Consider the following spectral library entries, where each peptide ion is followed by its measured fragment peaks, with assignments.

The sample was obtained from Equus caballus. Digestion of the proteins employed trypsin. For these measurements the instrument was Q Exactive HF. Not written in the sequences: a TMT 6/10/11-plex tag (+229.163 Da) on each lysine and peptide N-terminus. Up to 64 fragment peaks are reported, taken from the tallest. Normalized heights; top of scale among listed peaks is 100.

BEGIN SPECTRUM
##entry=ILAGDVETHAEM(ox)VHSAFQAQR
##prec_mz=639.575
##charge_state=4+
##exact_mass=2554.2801
Ion m/z;abundance;annotation
110.0715;100.0;imm. H
120.0809;8.0;imm. F
158.0921;2.5;y1-NH3
166.0610;2.4;
167.0924;2.2;
175.1188;15.3;y1
181.1082;2.9;internal HA-CO
195.0873;3.0;
209.1031;6.7;internal HA
225.0981;2.6;internal HS
230.1700;18.8;intact tag
239.1136;8.8;internal TH
248.1805;8.9;
284.1239;2.6;
286.1505;2.6;y2-NH3
303.1775;2.2;y2
310.1506;3.8;internal THA
315.2591;5.3;a1
320.1352;2.4;
343.2538;12.7;b1
348.1218;2.9;internal AEM(ox)
357.1895;2.4;y3-NH3
374.2142;6.7;y3
376.2752;5.1;
421.1820;3.1;
439.1928;3.1;internal ETHA
444.2648;3.0;
456.3376;13.5;b2
463.7328;3.1;y8-H2O 2+
472.7384;5.6;y8 2+
485.2455;2.6;y4-NH3
502.2726;8.5;y4
527.3751;9.3;b3
558.8098;5.5;
569.3256;3.0;
583.3240;5.0;b9 2+
584.3962;7.9;b4
618.8425;6.0;b10 2+
649.3408;15.3;y5
663.8303;4.9;y12-CH4SO 2+
674.3599;2.8;b11-H2O 2+
683.3634;12.7;b11 2+
695.8294;2.3;y12 2+
698.4205;2.6;
699.4230;66.6;b5
720.3779;19.1;y6
724.8821;8.3;
732.3580;3.9;
756.8815;8.1;b12 2+
770.4940;2.3;a6
789.3987;2.5;y7-H2O
798.4912;11.4;b6
802.4485;2.3;
806.4159;2.8;b13 2+
807.4101;40.5;y7
899.5374;2.2;a7
927.5330;13.4;b7
944.4685;14.7;y8
1010.5704;4.0;b8-H2O
1028.5815;9.3;b8
1043.5380;3.5;y9
1126.5756;3.8;y10-CH4SO
1255.6191;4.1;y11-CH4SO
1326.6561;4.1;y12-CH4SO
END SPECTRUM
Posterior probability: 0.99

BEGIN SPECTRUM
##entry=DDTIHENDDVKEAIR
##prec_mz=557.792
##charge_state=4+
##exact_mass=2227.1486
Ion m/z;abundance;annotation
110.0716;100.0;imm. H
112.0759;10.6;
120.0809;2.7;
136.0756;4.7;
158.0923;3.2;y1-NH3
175.1188;22.5;y1
176.1595;3.4;
188.1594;2.2;
213.1949;2.8;
230.1700;43.6;intact tag
239.1137;3.7;internal HE-CO
241.1394;3.6;
248.1805;14.1;
249.0979;2.8;internal HE-H2O
267.1084;5.2;internal HE
318.6684;2.9;
339.2338;2.5;
345.1966;5.0;b1
359.2392;5.7;y3
367.2286;10.6;
376.2751;18.9;
406.2106;7.3;b5 2+
420.7130;3.0;
450.3120;6.1;
460.2234;25.1;b2
470.7325;3.7;b6 2+
471.3124;3.8;
472.8080;12.1;y6 2+
474.2393;2.9;
481.2716;4.9;
487.2711;3.4;
487.3069;3.4;internal KE
488.2827;2.8;y4
505.3175;6.0;
513.7454;2.5;
515.3300;3.8;
517.2451;4.6;
518.9404;8.2;y11 3+
530.3203;9.5;y7 2+
530.3499;3.2;
533.2764;6.7;a3
543.2607;4.1;b3-H2O
561.2711;38.7;b3
567.3208;2.7;
587.8349;4.5;y8 2+
606.3650;7.3;
623.9783;2.5;b12 3+
630.3287;3.1;
636.3409;3.2;y9-NH3 2+
642.7799;3.3;b9 2+
644.8557;17.1;y9 2+
646.3602;13.7;a4
656.3475;3.1;b4-H2O
660.3531;3.5;
660.4474;3.4;
674.3552;32.9;b4
700.3723;5.5;y10-H2O 2+
700.8718;5.9;y10-H2O 2+ iso1
709.3769;23.8;y10 2+
717.4703;2.3;
777.9063;7.3;y11 2+
845.3517;2.6;
1260.6240;2.5;
1262.6306;2.7;
END SPECTRUM
Posterior probability: 0.99

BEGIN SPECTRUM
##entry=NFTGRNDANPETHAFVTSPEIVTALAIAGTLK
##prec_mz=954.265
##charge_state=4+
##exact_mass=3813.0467
Ion m/z;abundance;annotation
110.0716;5.9;imm. H
157.1333;4.6;internal AL-CO
185.1283;6.3;internal AL
227.1023;16.6;internal PE
230.1699;17.9;intact tag
286.1758;4.3;internal TAL
302.9866;3.6;
312.1911;4.0;
314.1342;5.5;internal SPE
340.1862;14.5;internal PEI
376.2751;55.9;y1
489.3591;25.8;y2
517.7639;6.9;b7 2+
522.2916;6.9;
561.9396;5.5;b13 3+
585.6179;17.4;b14 3+
590.4068;21.1;y3
610.3026;6.5;b9 2+
629.4179;9.6;y4-H2O
634.6404;19.2;b15 3+
646.4257;4.0;
647.4281;100.0;y4
658.3315;5.2;
667.6628;15.7;b16 3+
695.3424;11.1;
700.4548;8.6;y12 2+
701.3458;8.2;b17 3+
718.3506;11.7;
718.4650;55.7;y5
723.3506;6.9;b11 2+
724.3528;14.3;
730.3560;11.9;b18 3+
757.0385;4.7;
773.8746;9.7;b12 2+
796.3890;7.7;
799.7167;4.2;
805.7216;55.4;b20 3+
813.5395;3.9;y6-H2O
828.4084;5.0;
831.5490;27.6;y6
834.0842;10.4;
842.4045;15.5;b13 2+
843.4147;30.7;b21 3+
876.4390;11.1;b22 3+
877.9229;22.7;b14 2+
884.5762;3.5;y7-H2O
902.5859;18.9;y7
904.1177;34.2;
910.1218;4.8;b23 3+
927.7969;4.7;
934.1335;4.7;
951.4571;21.5;b15 2+
1000.9913;23.3;b16 2+
1015.6689;6.9;y8
1034.5188;5.4;b7
1042.5092;11.3;b17-H2O 2+
1051.5161;8.9;b17 2+
1077.0203;6.8;
1086.0258;14.9;b18-H2O 2+
1095.0311;13.5;b18 2+
1208.0782;19.7;b20 2+
1219.6008;4.3;b9
1264.6211;8.8;b21 2+
1314.1569;3.5;b22 2+
END SPECTRUM
Posterior probability: 0.99